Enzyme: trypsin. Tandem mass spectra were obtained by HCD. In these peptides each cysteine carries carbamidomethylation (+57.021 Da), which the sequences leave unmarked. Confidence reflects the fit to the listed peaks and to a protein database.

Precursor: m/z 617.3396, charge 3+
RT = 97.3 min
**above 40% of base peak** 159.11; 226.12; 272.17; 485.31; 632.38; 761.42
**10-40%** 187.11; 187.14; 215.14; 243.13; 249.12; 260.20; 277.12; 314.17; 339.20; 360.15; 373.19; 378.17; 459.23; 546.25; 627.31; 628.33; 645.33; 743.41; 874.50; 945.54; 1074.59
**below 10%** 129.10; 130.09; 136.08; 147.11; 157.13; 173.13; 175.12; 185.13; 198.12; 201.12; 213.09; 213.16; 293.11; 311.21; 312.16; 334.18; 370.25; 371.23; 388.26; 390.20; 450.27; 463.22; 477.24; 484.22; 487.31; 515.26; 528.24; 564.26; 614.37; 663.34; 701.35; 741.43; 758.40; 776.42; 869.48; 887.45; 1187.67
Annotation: y1-H2O (129.10), y1-NH3 (130.09), y1 (147.11), internal-AL-CO (157.13), a2 (159.11), internal-TV-CO (173.13), internal-AL (185.13), b2 (187.11), internal-PQ-CO (198.12), internal-TV (201.12), internal-VL (213.16), internal-LE-CO (215.14), internal-PQ (226.12), internal-LE (243.13), internal-FE-CO (249.12), y2 (260.20), internal-FE (277.12), internal-LEA (314.17), b3 (334.18), internal-PQI (339.20), internal-FET-H2O (360.15), y3-H2O (370.25), y3-NH3 (371.23), internal-FPQ (373.19), internal-FET (378.17), y3 (388.26), internal-LEF (390.20), b4 (463.22), internal-VFET (477.24), y4 (485.31), b5-H2O (546.25), b5 (564.26), y5 (632.38), b6-H2O (645.33), b6 (663.34), y6-H2O (743.41), b7-H2O (758.40), y6 (761.42), b7 (776.42), y7 (874.50), b8-H2O (887.45), y8 (945.54), y9 (1074.59), y10 (1187.67)
Proposed peptide: SVFETVLEALEFPQIK, probability 0.99
Share of listed intensity explained: 79%
Bonds covered: 14 of 15
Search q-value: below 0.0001